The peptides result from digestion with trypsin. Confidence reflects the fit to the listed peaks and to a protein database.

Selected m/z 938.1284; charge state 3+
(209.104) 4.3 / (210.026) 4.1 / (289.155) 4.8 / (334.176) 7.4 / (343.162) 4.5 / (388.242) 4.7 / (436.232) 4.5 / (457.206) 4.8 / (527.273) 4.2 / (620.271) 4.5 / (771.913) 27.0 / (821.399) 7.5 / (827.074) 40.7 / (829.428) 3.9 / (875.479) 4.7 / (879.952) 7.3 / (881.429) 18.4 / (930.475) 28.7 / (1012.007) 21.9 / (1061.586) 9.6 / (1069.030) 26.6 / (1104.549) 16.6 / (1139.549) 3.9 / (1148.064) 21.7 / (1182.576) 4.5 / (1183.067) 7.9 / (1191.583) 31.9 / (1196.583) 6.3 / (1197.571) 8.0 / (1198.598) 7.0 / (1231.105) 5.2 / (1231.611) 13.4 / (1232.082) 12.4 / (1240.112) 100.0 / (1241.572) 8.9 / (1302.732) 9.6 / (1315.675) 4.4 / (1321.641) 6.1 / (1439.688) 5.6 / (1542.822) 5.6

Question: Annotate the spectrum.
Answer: 334.176 is b3; 343.162 is internal PSSA; 388.242 is y3; 457.206 is internal PSSAN; 620.271 is internal PSSANY; 771.913 is y13++; 827.074 is y22+++; 829.428 is y14++; 879.952 is y15++; 881.429 is y23+++; 930.475 is y16++; 1012.007 is y17++; 1069.030 is y18++; 1104.549 is y19++; 1139.549 is b21-H2O++; 1148.064 is y20++; 1182.576 is y21-H2O++; 1183.067 is y21-NH3++; 1191.583 is y21++; 1231.105 is y22-H2O++; 1231.611 is y22-H2O++ isotope; 1240.112 is y22++; 1321.641 is y23++; 1542.822 is y13

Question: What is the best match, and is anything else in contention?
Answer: GIYPSSANYTTDLHSLGQYVQEGRR - 99%